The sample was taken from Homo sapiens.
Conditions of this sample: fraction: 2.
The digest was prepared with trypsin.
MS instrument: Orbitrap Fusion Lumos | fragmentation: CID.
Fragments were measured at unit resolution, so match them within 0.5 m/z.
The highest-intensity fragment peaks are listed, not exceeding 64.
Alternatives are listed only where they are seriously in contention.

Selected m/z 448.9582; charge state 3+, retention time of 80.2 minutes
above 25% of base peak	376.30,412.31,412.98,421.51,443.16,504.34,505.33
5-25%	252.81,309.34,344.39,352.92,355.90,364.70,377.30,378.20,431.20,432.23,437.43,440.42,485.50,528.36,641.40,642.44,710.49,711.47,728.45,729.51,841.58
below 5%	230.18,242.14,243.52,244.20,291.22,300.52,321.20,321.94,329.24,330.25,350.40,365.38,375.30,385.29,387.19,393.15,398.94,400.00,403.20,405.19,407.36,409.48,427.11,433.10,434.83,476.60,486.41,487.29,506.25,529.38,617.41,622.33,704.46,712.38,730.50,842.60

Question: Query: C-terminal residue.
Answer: K = lysine.

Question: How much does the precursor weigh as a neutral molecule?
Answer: With 1.00728 as the proton mass, (m/z − 1.00728) × 3 = 1343.853 Da.

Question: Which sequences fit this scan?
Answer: (tmt)-QGLLSLQK(tmt)
P(correct): 99%
Close rivals: -

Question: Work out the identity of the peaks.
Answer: 412.31 b6-H2O++; 504.34 y2; 421.51 b6++; 376.30 y1; 443.16 prec-H2O+++; 505.33 y2 isotope; 728.45 b5; 252.81 y2++; 355.90 b5-H2O++; 710.49 b5-H2O; 641.40 b4; 309.34 y3++; 485.50 b7++ or y7-H2O++; 352.92 y4++; 729.51 b5 isotope; 377.30 y1 isotope; 711.47 b5-H2O isotope; 364.70 b5++; 642.44 b4 isotope; 841.58 b6; 528.36 b3; 842.60 b6 isotope; 487.29 y2-NH3; 321.20 b4++; 617.41 y3; 704.46 y4; 529.38 b3 isotope

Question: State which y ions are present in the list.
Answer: y1, y2, y3 and y4.

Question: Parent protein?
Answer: Gamma-tubulin complex component 2 (TUBGCP2, Q9BSJ2), residues 316 to 323.

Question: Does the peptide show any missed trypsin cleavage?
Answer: Zero missed sites.

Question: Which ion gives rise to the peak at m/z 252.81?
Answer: Identity of m/z 252.81: y2++ - the last 2 residues (QK), charge 2+.